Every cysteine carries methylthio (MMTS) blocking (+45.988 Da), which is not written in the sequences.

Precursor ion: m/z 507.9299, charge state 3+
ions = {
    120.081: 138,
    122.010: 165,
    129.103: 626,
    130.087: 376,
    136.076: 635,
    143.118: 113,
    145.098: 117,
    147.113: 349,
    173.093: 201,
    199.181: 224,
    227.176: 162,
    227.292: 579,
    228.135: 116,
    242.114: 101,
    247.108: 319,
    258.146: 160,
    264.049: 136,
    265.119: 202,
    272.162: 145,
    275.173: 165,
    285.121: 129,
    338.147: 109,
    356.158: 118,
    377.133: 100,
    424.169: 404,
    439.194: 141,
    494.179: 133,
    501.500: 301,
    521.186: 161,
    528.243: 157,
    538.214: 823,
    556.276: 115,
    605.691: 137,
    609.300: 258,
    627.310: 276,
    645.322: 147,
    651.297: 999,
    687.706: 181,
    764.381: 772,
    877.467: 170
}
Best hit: GGSTAVTAILINCQK (almost certain, 99%)
Molecular formula: C63H112N18O21S2; Calculated monoisotopic mass: 1520.7691 Da; Mass error: -0.8 ppm; Intensity explained: 66%; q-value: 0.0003; Measured neutral mass: 1520.768 Da; Order not fixed by the main ion series: G1-A8
Peak identities:
147.113 → y1
275.173 → y2
424.169 → y3
538.214 → y4
651.297 → y5
764.381 → y6
877.467 → y7
645.322 → b8
129.103 → y1-H2O
130.087 → y1-NH3
258.146 → y2-NH3
521.186 → y4-NH3
285.121 → b4-H2O
356.158 → b5-H2O
556.276 → b7-H2O
627.310 → b8-H2O
145.098 → int. TA-CO
173.093 → int. TA
199.181 → int. IL-CO
227.176 → int. IL
228.135 → int. IN
264.049 → int. NC
272.162 → int. TAV
377.133 → int. INC

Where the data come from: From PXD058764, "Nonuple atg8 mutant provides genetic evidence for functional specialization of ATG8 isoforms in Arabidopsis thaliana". The sample was prepared from Arabidopsis thaliana. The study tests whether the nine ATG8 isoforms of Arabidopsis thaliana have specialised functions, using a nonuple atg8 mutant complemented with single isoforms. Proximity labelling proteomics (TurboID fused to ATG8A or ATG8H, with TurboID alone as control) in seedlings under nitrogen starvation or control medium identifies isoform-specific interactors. The sample: strain: Col-0; material: seedlings, 7-day-old; extract: streptavidin pull-down of biotinylated proteins, on-bead trypsin digest. The peptides result from digestion with trypsin. For these measurements the instrument was Orbitrap Exploris 480 and fragmentation was done by HCD.